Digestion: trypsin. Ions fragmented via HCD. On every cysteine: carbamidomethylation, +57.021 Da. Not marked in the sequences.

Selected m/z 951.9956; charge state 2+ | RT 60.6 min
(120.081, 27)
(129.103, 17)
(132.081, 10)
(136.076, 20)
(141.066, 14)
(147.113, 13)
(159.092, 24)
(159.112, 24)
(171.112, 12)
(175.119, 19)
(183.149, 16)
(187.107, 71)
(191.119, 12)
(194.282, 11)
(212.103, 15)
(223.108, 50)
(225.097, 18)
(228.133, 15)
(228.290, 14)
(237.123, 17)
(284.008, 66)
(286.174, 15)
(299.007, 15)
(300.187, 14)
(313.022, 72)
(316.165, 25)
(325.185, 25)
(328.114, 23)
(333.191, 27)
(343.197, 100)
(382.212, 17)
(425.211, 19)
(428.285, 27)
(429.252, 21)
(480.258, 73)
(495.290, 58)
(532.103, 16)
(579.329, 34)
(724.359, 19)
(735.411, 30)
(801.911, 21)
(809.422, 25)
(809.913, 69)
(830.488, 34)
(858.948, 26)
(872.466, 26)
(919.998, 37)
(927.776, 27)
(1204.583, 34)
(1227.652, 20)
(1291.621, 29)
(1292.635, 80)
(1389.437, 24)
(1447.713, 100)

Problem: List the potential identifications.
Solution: SVVGIGVSGQM[Oxidation]HGVVFWK (confidence 0.99)

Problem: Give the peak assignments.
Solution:
| m/z | ion |
|---|---|
| 120.081 | Imm-F |
| 129.103 | y1-H2O |
| 147.113 | y1 |
| 159.092 | Imm-W |
| 159.112 | a2 |
| 171.112 | int GI |
| 187.107 | b2 |
| 228.133 | int GIG |
| 286.174 | b3 |
| 316.165 | y2-NH3 |
| 325.185 | b4-H2O |
| 333.191 | y2 |
| 343.197 | b4 |
| 480.258 | y3 |
| 495.290 | b6-H2O |
| 579.329 | y4 |
| 724.359 | y13^2 |
| 735.411 | y6 |
| 809.422 | y15^2 |
| 858.948 | y16^2 |
| 872.466 | y7 |
| 919.998 | parent-CH4SO^2 |
| 1204.583 | y10 |
| 1291.621 | y11 |
| 1447.713 | y13 |

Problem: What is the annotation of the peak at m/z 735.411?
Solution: Peak m/z 735.411 -> y6: the last 6 residues (GVVFWK), charge 1+.

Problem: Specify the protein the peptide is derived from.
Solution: Sedoheptulokinase (SHPK, Q9UHJ6), residues 83 to 100.

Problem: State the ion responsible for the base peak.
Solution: The identity of the m/z 343.197 peak is b4: the first 4 residues (SVVG), charge 1+.

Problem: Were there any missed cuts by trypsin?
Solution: No site was missed.